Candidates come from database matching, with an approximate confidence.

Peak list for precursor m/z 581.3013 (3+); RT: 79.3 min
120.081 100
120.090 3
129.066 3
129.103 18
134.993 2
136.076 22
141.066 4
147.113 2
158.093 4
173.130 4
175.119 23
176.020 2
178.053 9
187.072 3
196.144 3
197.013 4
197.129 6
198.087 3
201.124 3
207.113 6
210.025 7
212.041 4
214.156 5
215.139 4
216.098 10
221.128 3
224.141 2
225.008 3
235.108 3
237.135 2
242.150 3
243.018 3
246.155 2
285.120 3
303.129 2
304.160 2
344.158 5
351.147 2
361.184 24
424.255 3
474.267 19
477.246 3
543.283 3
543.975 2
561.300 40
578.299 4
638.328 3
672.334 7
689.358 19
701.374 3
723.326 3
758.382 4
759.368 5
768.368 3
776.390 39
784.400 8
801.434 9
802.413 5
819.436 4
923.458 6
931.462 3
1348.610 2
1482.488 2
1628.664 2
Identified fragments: Imm-F = 120.081, Imm-Y = 136.076, y1-NH3 = 158.093, int. SI-CO = 173.130, y1 = 175.119, int. GE = 187.072, int. SQ-H2O = 198.087, int. SI = 201.124, int. AY-CO = 207.113, a2 = 214.156, int. SQ = 216.098, b2-H2O = 224.141, int. AY = 235.108, b2 = 242.150, int. SQS-H2O = 285.120, int. SQS = 303.129, y2 = 304.160, y3-NH3 = 344.158, y3 = 361.184, b4-NH3 = 424.255, y4 = 474.267, y5 = 561.300, y6-NH3 = 672.334, y6 = 689.358, y7-H2O = 758.382, y7-NH3 = 759.368, y7 = 776.390, b8-NH3 = 802.413, b8 = 819.436, y8 = 923.458
Peptide candidates:
- QLKAYGGTFSQSIGER	99%
Precursor error: +1.5 ppm | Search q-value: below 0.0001 | From protein: Dead/DEAH box helicase-like protein (LtaPh_0908600, A0A640KF27) | Protein positions: 63-78 | Organism: Leishmania tarentolae | Order not fixed by the main ion series: Q1-L2, K3-T8

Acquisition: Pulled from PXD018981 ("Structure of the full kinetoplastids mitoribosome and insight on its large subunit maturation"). Species listed for the study: Leishmania tarentolae and Trypanosoma cruzi cruzi. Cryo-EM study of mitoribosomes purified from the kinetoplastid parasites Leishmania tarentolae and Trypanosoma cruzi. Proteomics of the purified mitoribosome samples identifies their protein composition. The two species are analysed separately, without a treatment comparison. Enzyme: trypsin. The fragmentation method was HCD, and the measurements were made on Q Exactive.